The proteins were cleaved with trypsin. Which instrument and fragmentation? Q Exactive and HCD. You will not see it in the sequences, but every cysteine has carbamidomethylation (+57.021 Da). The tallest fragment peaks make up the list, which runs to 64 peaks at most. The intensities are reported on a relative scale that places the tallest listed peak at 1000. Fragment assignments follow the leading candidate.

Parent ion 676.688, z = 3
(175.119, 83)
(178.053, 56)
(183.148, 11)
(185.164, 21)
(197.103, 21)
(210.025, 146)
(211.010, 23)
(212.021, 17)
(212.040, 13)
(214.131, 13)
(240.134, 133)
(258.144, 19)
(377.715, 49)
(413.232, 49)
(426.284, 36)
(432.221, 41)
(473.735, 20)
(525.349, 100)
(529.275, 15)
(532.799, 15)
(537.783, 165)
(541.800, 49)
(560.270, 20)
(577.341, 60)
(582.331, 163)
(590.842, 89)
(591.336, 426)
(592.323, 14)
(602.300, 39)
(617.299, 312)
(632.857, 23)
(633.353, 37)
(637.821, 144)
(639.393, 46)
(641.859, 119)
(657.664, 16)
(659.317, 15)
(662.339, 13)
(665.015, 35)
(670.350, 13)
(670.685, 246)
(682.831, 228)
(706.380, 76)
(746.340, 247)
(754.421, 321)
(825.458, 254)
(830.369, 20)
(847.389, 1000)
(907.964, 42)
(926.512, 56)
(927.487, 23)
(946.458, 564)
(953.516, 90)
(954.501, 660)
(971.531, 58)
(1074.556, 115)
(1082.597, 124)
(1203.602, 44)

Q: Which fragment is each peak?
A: 175.12 (y1); 432.22 (y3); 560.27 (y4); 617.30 (y5); 746.34 (y6); 847.39 (y7); 946.46 (y8); 473.74 (y8++); 1074.56 (y9); 537.78 (y9++); 1203.60 (y10); 602.30 (y10++); 637.82 (y11++); 907.96 (y16++); 214.13 (b2); 426.28 (b4); 525.35 (b5); 639.39 (b6); 754.42 (b7); 377.72 (b7++); 825.46 (b8); 413.23 (b8++); 954.50 (b9); 1082.60 (b10); 541.80 (b10++); 591.34 (b11++); 641.86 (b12++); 706.38 (b13++); 927.49 (b17++); 830.37 (y7-NH3); 529.28 (y9-NH3++); 197.10 (b2-NH3); 532.80 (b10-H2O++); 582.33 (b11-H2O++); 632.86 (b12-H2O++); 633.35 (b12-NH3++); 926.51 (a9); 670.69 (precursor-H2O+++); 258.14 (internal Q[+0.9840]K)

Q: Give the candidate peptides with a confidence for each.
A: GRVLVNDAQ[+0.9840]KVTEGQQER - 0.99

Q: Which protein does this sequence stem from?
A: Transcription intermediary factor 1-beta (TRIM28, Q13263), residues 310 to 327.

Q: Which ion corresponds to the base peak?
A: The annotation at m/z 847.389 is y7, which stands for the last 7 residues (TEGQQER), charge 1+.

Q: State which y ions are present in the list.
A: y1, y3, y4, y5, y6, y7, y8, y9, y10, y11 and y16.